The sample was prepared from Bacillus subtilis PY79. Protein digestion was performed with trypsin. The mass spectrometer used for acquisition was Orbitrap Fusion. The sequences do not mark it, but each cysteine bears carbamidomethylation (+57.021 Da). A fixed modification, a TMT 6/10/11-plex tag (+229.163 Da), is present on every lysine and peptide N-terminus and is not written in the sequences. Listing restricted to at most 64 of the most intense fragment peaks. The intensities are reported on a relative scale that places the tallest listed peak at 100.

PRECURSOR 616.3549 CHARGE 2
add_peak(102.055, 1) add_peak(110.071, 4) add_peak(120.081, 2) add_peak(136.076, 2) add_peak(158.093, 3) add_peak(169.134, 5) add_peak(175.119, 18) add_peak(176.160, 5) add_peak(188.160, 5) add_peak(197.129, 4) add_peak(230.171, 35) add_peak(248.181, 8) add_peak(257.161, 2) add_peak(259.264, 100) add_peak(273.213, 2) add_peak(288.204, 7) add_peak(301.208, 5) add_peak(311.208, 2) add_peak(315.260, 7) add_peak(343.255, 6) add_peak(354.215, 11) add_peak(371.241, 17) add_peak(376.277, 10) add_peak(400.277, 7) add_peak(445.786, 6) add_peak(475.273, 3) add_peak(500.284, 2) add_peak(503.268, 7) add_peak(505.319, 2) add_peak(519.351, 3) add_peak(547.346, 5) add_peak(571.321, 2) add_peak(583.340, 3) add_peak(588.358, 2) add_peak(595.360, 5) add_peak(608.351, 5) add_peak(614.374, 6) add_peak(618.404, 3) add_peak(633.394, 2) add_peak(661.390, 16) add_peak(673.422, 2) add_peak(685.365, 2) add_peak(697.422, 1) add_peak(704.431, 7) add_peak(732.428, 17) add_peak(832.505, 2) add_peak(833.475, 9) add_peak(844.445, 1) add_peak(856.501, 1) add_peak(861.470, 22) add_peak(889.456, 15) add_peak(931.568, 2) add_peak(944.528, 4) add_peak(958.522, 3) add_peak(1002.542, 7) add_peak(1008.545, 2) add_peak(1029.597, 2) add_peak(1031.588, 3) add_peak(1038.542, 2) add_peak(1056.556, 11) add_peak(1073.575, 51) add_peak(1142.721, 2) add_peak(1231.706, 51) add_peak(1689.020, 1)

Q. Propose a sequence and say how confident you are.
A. LGFNAEPVR, 0.99

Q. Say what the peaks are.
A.
| m/z | ion |
|---|---|
| 1231.706 | parent |
| 230.171 | intact tag |
| 861.470 | b6 |
| 175.119 | y1 |
| 732.428 | b5 |
| 371.241 | y3 |
| 661.390 | b4 |
| 889.456 | y8 |
| 354.215 | y3-NH3 |
| 833.475 | a6 |
| 400.277 | b2 |
| 315.260 | a1 |
| 704.431 | a5 |
| 343.255 | b1 |
| 547.346 | b3 |
| 158.093 | y1-NH3 |
| 958.522 | b7 |
| 519.351 | a3 |
| 120.081 | F immonium |
| 685.365 | y6 |
| 257.161 | y2-NH3 |
| 500.284 | y4 |
| 633.394 | a4 |
| 571.321 | y5 |
| 102.055 | E immonium |
| 844.445 | b6-NH3 |